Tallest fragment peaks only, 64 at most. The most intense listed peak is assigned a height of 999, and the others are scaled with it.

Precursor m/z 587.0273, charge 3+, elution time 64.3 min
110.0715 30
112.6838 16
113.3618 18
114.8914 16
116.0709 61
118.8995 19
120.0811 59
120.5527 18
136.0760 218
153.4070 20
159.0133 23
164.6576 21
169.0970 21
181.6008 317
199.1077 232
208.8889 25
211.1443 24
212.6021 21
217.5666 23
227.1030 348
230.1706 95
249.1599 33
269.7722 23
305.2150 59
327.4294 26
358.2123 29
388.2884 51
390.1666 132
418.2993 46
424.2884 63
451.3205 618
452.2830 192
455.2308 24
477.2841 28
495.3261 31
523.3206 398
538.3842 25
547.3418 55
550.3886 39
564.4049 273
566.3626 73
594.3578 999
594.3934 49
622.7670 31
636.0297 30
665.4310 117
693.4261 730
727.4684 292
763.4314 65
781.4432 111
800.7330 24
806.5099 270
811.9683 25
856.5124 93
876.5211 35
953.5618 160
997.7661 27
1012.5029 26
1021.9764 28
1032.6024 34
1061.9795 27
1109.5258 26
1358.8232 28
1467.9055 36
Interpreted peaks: 451.32 -> y1 +K(tmtpro) | 564.40 -> y2 +L | 727.47 -> y3 +Y | 856.51 -> y4 +E | 953.56 -> y5 +P | 477.28 -> y5(2+) | 452.28 -> b1 +(tmtpro)-F | 523.32 -> b2 +A | 594.36 -> b3 +A | 693.43 -> b4 +V | 806.51 -> b5 +L | 1032.60 -> b7 +PE | 424.29 -> a1 | 495.33 -> a2 | 566.36 -> a3 | 665.43 -> a4 | 199.11 -> internal-PE-CO | 211.14 -> internal-LP | 227.10 -> internal-PE | 390.17 -> internal-PEY | 120.08 -> immonium F | 136.08 -> immonium Y | 305.22 -> cleaved tag
First choice: (tmtpro)-FAAVLPEYLK(tmtpro), 99%
Error: +1.4 ppm
Explained intensity: 77%
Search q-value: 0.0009
Protein: Condensin-2 complex subunit G2 (Ncapg2, Q6DFV1)
Protein positions: 647-656
Organism: Mus musculus
Residues the ladder does not order: none

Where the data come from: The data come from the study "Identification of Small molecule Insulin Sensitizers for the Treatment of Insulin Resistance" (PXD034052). Organism: Mus musculus. Sample conditions: multiplex: pooled TMTpro-16plex channels of mixed experimental conditions. The proteins underwent trypsin digestion. For these measurements the instrument was Orbitrap Eclipse and fragmentation was done by HCD.